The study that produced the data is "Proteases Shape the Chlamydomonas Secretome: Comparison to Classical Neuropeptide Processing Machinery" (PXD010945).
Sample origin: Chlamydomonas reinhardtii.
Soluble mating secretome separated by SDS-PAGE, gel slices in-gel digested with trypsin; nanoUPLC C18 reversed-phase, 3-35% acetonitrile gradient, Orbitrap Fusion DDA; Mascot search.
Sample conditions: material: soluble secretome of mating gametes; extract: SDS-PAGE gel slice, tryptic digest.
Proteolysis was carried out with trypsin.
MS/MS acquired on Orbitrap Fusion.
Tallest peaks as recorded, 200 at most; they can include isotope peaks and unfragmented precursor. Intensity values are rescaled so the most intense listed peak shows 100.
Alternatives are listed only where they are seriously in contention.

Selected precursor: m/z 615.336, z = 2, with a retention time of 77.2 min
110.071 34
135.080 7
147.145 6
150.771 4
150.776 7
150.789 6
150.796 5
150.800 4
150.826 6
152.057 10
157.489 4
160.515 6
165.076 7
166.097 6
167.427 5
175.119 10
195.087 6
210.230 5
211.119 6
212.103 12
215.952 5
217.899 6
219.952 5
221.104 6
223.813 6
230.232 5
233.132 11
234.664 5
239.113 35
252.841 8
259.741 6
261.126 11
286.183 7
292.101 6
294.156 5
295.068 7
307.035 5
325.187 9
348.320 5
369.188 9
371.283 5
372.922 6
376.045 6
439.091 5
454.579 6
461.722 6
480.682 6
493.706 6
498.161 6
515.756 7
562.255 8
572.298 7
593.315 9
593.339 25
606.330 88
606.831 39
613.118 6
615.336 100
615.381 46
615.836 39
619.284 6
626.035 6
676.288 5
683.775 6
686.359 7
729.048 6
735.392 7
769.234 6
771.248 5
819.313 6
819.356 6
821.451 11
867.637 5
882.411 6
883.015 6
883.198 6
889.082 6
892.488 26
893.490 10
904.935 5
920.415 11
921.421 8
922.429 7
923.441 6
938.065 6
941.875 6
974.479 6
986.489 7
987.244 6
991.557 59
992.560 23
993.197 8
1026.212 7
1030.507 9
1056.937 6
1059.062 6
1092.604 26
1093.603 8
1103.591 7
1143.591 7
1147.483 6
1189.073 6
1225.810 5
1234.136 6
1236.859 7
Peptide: HTVALDSLAFR
Certainty: 0.99
Explained intensity: 47%; Protein match: Uncharacterized protein (CHLRE_17g744147v5, A0A2K3CS00); Residues: 422-432
Assigned peaks: immonium H = 110.071 | y1 = 175.119 | a2 = 211.119 | b2-H2O = 221.104 | b2 = 239.113 | y5 = 593.339 | precursor-H2O++ = 606.330 | precursor-H2O++ isotope = 606.831 | precursor++ = 615.336 | precursor++ isotope = 615.836 | y7 = 821.451 | y8 = 892.488 | y8 isotope = 893.490 | y9 = 991.557 | y9 isotope = 992.560 | y10 = 1092.604 | y10 isotope = 1093.603